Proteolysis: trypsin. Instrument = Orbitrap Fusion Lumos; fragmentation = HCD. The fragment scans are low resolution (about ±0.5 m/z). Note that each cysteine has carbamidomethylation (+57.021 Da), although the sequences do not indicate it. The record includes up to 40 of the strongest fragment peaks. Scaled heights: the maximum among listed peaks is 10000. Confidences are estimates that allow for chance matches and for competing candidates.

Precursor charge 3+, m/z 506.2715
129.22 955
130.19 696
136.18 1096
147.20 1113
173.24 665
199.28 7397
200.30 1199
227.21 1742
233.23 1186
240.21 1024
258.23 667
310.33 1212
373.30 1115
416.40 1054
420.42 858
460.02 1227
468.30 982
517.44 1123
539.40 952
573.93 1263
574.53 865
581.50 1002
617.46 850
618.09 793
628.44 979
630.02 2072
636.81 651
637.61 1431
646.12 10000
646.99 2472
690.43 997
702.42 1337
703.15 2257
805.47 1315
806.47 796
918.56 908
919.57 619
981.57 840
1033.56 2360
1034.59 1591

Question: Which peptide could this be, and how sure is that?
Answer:
1. LLGSIEIDHTQYK (99%)

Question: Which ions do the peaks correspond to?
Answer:
y1-H2O: 129.22
Imm-Y: 136.18
y1: 147.20
a2: 199.28
b2: 227.21
y2: 310.33
y8++: 517.44
y4: 539.40
y9++: 573.93
y10++: 617.46
y11-H2O++: 636.81
y11++: 646.12
y12++: 702.42
y8: 1033.56
y8 M+1: 1034.59

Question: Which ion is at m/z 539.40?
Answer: m/z 539.40 is identified as y4, representing the last 4 residues (TQYK), charge 1+.

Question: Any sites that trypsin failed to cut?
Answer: Zero missed sites.